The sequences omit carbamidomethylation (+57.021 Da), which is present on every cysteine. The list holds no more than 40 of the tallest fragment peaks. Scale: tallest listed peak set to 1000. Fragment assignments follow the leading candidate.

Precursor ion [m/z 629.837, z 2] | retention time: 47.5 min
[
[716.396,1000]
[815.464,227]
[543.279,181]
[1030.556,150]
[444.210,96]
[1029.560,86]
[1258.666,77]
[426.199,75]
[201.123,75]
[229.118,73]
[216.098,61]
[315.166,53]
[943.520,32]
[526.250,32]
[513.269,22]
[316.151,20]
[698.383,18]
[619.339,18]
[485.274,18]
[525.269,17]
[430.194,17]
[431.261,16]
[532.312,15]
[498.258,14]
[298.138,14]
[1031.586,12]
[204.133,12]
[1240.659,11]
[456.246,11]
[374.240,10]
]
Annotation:
y8	716.396
y9	815.464
b5	543.279
y11	1030.556
b4	444.210
parent	1258.666
b4-18	426.199
a2	201.123
b2	229.118
SQ internal	216.098
SQV internal	315.166
y10	943.520
b5-17	526.250
PSTGGI internal	513.269
b3	316.151
y8-18	698.383
y7	619.339
b5-18	525.269
y5	431.261
y6	532.312
b3-18	298.138
y2	204.133
y4	374.240
Top hit: DISQVPSTGGIGK [high]
Mods: none
Chemical formula: C53H91N15O20
Explained intensity: 93%
Organism: Fasciola hepatica
Observed mass: 1257.659 Da

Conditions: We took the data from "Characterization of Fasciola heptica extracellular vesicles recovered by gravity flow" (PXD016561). The sample is from Fasciola hepatica. Conditions of this sample: material: extracellular vesicles from excretory-secretory products; time: adult stage, 5 h culture; extract: gravity flow dialysis isolation. Proteins were digested with trypsin.